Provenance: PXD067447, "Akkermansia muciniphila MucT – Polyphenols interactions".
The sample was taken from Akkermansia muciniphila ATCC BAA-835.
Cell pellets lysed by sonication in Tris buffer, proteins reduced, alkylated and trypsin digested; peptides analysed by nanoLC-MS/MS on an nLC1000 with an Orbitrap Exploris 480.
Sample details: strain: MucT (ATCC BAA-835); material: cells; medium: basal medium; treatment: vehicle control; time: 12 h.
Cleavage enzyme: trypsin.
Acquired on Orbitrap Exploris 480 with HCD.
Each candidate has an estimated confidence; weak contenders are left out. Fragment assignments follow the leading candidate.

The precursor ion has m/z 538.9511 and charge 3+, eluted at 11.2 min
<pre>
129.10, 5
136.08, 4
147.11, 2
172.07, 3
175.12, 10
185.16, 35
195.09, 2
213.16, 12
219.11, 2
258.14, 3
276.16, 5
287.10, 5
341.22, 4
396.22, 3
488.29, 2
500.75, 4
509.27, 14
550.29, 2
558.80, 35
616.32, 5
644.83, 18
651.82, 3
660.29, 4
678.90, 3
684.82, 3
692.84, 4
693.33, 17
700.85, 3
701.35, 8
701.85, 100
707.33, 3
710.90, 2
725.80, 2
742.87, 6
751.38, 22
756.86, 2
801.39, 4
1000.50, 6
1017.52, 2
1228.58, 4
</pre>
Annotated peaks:
| m/z | ion |
|---|---|
| 175.12 | y1 +R |
| 396.22 | y6^2+ |
| 1017.52 | y8 +PE |
| 509.27 | y8^2+ |
| 558.80 | y9^2+ +V |
| 616.32 | y10^2+ +D |
| 644.83 | y11^2+ +G |
| 701.85 | y12^2+ +N |
| 751.38 | y13^2+ +V |
| 213.16 | b2 +IV |
| 1000.50 | y8-NH3 |
| 500.75 | y8-NH3^2+ |
| 550.29 | y9-NH3^2+ |
| 692.84 | y12-H2O^2+ |
| 693.33 | y12-NH3^2+ |
| 742.87 | y13-NH3^2+ |
| 185.16 | a2 |
| 172.07 | int NG |
| 287.10 | int NGD |
Proposed sequence: IVNGDVPESMRNKR
Confidence: 99%
Mods: none; Formula: C66H115N23O22S; Mass error: +0.4 ppm; Protein match: Chaperone protein ClpB (clpB, B2UQD4); Position in protein: 222-235; Measured neutral mass: 1613.831 Da; Order taken from the database: P7-E8, S9-K13